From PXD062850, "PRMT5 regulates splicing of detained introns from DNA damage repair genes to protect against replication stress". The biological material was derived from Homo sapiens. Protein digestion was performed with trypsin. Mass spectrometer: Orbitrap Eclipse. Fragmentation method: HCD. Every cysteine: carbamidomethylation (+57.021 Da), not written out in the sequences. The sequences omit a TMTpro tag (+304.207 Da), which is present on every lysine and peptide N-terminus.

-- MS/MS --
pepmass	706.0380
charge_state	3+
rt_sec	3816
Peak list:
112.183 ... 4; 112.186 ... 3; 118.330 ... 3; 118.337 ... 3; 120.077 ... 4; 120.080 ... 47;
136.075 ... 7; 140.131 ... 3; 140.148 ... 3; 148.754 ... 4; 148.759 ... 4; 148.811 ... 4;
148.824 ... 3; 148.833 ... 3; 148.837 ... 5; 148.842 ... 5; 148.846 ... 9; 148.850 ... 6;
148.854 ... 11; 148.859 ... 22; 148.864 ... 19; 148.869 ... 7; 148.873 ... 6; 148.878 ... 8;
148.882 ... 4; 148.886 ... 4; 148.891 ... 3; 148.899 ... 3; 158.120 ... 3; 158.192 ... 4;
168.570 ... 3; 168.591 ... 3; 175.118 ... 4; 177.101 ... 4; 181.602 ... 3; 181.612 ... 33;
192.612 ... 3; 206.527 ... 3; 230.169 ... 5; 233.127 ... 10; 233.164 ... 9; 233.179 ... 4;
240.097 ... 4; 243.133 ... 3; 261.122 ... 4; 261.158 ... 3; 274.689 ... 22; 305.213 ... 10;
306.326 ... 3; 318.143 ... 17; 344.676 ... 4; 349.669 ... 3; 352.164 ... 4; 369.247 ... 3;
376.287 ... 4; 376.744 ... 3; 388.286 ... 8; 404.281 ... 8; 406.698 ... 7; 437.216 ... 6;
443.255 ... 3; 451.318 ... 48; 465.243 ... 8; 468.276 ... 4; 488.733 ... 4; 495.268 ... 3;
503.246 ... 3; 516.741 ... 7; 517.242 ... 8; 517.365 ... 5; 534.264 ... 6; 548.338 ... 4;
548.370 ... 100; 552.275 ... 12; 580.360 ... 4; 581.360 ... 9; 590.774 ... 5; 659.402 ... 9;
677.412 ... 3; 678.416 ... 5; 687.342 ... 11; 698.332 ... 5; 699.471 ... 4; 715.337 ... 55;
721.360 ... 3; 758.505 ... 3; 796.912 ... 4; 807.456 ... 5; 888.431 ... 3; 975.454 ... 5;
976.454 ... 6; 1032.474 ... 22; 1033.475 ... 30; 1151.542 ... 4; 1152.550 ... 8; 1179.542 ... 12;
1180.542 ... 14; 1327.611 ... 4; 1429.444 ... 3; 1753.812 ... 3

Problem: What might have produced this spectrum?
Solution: CSYPYGFFLEPK - confident

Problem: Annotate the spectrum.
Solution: immonium F 120.080 | immonium Y 136.075 | int(YP-CO) 233.127 | int(FL-CO) 233.164 | int(LE) 243.133 | int(YP) 261.122 | int(FL) 261.158 | y2^2+ 274.689 | cleaved tag 305.213 | int(PYG) 318.143 | int(GFF) 352.164 | y1 451.318 | b1 465.243 | b2-H2O 534.264 | y2 548.370 | b2 552.275 | y3-H2O 659.402 | y3 677.412 | a3 687.342 | b3 715.337 | b5 975.454 | b6 1032.474 | a7 1151.542 | b7 1179.542 | b7 isotope 1180.542

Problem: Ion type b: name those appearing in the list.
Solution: b1, b2, b3, b5, b6 and b7.

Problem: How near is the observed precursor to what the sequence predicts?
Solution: We calculate m/z 706.0405, so the error is -3.5 ppm.